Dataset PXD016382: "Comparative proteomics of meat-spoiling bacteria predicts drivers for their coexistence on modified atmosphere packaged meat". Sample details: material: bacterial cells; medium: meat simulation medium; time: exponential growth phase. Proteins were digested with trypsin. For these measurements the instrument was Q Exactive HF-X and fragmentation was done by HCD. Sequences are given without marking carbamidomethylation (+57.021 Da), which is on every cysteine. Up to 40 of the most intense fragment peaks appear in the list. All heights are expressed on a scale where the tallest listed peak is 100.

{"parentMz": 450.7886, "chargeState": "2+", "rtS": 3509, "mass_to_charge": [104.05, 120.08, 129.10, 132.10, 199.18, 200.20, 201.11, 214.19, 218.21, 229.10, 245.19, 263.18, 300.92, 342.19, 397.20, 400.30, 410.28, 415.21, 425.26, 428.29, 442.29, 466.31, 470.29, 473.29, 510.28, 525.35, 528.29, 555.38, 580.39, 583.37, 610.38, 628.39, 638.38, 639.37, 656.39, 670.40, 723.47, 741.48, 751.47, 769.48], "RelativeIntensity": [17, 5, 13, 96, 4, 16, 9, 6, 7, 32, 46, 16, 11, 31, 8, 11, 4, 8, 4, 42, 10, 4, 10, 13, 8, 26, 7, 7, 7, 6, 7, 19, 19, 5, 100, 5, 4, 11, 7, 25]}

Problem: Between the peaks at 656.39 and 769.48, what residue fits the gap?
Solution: The step is 113.09; leucine or isoleucine (L/I) has residue mass 113.08 and matches it.

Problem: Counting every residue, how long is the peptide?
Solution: 8 residues long.

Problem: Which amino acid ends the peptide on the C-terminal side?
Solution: L/I, that is, leucine or isoleucine.

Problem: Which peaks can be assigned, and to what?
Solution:
- 132.10: y1 +L
- 245.19: y2 +L
- 473.29: y4 +PM
- 428.29: b4
- 525.35: b5 +P
- 263.18: b5^2
- 656.39: b6 +M
- 769.48: b7 +L
- 410.28: b4-H2O
- 638.38: b6-H2O
- 751.47: b7-H2O
- 214.19: a2
- 400.30: a4
- 628.39: a6
- 741.48: a7
- 201.11: internal PM-CO
- 229.10: internal PM
- 342.19: internal PML
- 415.21: internal SVPM
- 104.05: imm(M)

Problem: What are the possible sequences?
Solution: KISVPMLL, very likely

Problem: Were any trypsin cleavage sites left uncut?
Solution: 1 missed, following K1.

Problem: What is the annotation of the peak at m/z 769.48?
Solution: That peak, m/z 769.48, is b7: the first 7 residues (KISVPML), charge 1+.

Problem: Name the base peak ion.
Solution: The peak at m/z 656.39 comes from b6, that is, the first 6 residues (KISVPM), charge 1+.